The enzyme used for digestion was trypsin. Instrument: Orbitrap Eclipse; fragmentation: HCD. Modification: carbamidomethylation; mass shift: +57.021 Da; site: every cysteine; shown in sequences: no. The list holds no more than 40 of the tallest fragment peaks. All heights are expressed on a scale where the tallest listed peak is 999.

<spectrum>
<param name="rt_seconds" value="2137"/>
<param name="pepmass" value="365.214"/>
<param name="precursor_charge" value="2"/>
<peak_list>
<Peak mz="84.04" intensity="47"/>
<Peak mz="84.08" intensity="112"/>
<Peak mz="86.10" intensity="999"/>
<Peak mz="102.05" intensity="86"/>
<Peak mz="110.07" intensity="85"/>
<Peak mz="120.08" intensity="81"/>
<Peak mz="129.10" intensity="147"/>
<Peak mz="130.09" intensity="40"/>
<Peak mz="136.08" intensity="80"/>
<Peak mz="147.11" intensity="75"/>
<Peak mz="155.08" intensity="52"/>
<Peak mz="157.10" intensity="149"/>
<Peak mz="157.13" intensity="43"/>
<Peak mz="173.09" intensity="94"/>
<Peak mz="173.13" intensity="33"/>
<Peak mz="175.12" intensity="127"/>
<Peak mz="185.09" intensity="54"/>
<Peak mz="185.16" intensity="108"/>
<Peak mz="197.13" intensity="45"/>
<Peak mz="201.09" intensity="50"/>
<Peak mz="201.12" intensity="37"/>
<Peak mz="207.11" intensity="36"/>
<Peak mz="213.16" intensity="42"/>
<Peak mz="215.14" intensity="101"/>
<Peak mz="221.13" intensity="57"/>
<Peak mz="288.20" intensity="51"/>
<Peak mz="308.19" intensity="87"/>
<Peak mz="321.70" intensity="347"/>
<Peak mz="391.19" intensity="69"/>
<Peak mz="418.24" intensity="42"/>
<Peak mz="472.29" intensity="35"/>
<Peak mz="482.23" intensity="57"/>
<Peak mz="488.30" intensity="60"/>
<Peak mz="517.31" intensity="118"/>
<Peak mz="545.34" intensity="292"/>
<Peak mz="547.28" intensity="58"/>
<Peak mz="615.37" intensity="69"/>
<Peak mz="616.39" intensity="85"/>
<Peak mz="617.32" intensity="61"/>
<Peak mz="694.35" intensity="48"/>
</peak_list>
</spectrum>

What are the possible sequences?
SPGSLIR (high)

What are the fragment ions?
imm. L/I (86.10); internal PG (155.08); a_2 (157.10); internal SL-CO (173.13); y_1 (175.12); b_2 (185.09); internal SL (201.12); y_2 (288.20); y_6²⁺ (321.70); y_5 (545.34)

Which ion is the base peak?
mz=86.10; ion=imm. L/I; description=the immonium ion of leucine or isoleucine

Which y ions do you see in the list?
y1, y2, y5 and y6.

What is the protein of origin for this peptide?
Polypeptide N-acetylgalactosaminyltransferase (Galnt2, A0A8C2LYS8), residues 502 to 508; the same sequence is also encoded elsewhere (other genes: 2).